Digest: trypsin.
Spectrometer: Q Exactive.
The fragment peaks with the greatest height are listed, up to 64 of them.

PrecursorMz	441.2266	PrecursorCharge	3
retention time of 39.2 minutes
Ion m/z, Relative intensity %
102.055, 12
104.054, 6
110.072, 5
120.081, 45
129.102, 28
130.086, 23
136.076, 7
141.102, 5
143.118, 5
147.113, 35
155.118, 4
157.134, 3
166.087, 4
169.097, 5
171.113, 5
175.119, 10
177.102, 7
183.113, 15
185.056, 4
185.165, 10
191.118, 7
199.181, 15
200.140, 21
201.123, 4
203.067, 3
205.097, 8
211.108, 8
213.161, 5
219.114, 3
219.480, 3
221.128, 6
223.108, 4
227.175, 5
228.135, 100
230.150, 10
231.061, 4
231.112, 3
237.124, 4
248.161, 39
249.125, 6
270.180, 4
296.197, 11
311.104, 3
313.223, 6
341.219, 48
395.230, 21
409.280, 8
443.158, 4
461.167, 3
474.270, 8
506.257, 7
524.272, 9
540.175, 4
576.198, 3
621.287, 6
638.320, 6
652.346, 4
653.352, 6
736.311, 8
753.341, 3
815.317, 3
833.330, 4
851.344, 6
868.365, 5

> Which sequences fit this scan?
- INLLDDNEFTK - 99%

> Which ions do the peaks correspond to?
y(1) 147.113
y(2) 248.161
y(3) 395.230
y(4) 524.272
y(5) 638.320
y(6) 753.341
y(7) 868.365
b(2) 228.135
b(3) 341.219
y(1)-H2O 129.102
y(1)-NH3 130.086
y(2)-H2O 230.150
y(4)-H2O 506.257
y(5)-NH3 621.287
y(6)-NH3 736.311
y(7)-NH3 851.344
b(2)-NH3 211.108
a(2) 200.140
a(3) 313.223
internal LL-CO 199.181
internal DD-CO 203.067
internal FT-CO 221.128
internal LL 227.175
internal DD 231.061
internal FT-H2O 231.112
internal FT 249.125
imm. E 102.055
imm. F 120.081

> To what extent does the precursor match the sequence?
Compared with the calculated m/z (441.2260), the error amounts to +1.4 ppm.